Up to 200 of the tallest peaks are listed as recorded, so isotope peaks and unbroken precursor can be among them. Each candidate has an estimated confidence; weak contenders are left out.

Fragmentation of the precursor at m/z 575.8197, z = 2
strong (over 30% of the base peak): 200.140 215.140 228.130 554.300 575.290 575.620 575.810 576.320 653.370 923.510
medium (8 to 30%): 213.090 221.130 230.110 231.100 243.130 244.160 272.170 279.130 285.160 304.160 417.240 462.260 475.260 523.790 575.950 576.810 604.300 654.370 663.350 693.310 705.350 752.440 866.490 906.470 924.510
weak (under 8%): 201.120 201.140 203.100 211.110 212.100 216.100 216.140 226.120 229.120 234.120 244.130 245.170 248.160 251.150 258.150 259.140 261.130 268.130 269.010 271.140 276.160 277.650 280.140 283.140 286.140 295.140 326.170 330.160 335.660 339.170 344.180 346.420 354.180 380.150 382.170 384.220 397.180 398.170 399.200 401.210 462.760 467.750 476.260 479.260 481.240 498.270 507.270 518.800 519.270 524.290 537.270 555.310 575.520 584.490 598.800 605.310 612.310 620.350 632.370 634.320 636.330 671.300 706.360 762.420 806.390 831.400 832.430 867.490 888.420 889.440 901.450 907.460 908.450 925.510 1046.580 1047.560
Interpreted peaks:
ion	m/z
y8	923.510
a2	200.140
y5	653.370
y4	554.300
b2	228.130
y8 isotope	924.510
y6	752.440
y7	866.490
y3	417.240
b3	285.160
y2	304.160
y8-NH3	906.470
y5 isotope	654.370
y8++	462.260
b2-NH3	211.110
y7 isotope	867.490
b5	498.270
internal-GNV	271.140
y4-NH3	537.270
b4-NH3	382.170
internal-HI	251.150
internal-VHIE	479.260
y9++	518.800
b4	399.200
b5-NH3	481.240
b3-NH3	268.130
y8++ isotope	462.760
y8 2nd isotope	925.510
Shortlist:
  NLGNVVHIER (99%)
Mods: none
Precursor mass error: -0.5 ppm
Matched intensity: 37%
Cleavages seen: 8 of 9
Peptide ends: one end was not made by the enzyme
Order not shown by the fragments: E9-R10

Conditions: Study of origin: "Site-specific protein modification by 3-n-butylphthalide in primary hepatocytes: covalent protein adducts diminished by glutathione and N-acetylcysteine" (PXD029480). The sample is from Rattus norvegicus. The digest was prepared with trypsin. What were the spectra measured on? Q Exactive HF-X.